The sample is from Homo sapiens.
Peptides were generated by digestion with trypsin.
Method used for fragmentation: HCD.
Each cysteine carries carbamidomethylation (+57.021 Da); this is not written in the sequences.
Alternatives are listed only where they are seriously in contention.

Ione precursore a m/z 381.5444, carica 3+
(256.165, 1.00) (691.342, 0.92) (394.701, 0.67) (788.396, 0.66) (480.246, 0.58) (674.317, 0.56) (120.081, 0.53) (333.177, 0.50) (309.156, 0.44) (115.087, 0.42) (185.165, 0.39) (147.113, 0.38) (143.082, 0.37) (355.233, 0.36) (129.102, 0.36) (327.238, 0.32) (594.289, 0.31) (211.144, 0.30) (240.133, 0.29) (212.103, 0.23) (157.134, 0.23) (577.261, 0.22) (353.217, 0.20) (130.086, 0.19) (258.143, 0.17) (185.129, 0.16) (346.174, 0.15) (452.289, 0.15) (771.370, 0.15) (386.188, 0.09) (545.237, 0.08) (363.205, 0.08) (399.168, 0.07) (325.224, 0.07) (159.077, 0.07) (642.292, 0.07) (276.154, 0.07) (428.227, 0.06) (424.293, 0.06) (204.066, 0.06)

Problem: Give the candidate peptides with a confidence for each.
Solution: AALVPPNFGEK
ID confidence: 99%

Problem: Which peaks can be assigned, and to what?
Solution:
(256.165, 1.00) [b3] (691.342, 0.92) [y6] (394.701, 0.67) [y7++] (788.396, 0.66) [y7] (480.246, 0.58) [y4] (674.317, 0.56) [y6-NH3] (120.081, 0.53) [immonium F] (333.177, 0.50) [y3] (309.156, 0.44) [int(PPN)] (115.087, 0.42) [a2] (185.165, 0.39) [?] (147.113, 0.38) [y1] (143.082, 0.37) [b2] (355.233, 0.36) [b4] (129.102, 0.36) [y1-H2O] (327.238, 0.32) [a4] (594.289, 0.31) [y5] (211.144, 0.30) [?] (240.133, 0.29) [?] (212.103, 0.23) [int(PN)] (157.134, 0.23) [int(AL-CO)] (577.261, 0.22) [y5-NH3] (353.217, 0.20) [?] (130.086, 0.19) [y1-NH3] (258.143, 0.17) [y2-H2O] (185.129, 0.16) [int(AL)] (346.174, 0.15) [y6++] (452.289, 0.15) [b5] (771.370, 0.15) [y7-NH3] (386.188, 0.09) [y7-NH3++] (545.237, 0.08) [int(PNFGE)] (363.205, 0.08) [?] (399.168, 0.07) [?] (325.224, 0.07) [?] (159.077, 0.07) [?] (642.292, 0.07) [int(PPNFGE)] (276.154, 0.07) [y2] (428.227, 0.06) [?] (424.293, 0.06) [a5] (204.066, 0.06) [?]

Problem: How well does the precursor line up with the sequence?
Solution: The computed m/z is 381.5450; the error is therefore -1.6 ppm.

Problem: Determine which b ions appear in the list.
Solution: b2, b3, b4 and b5.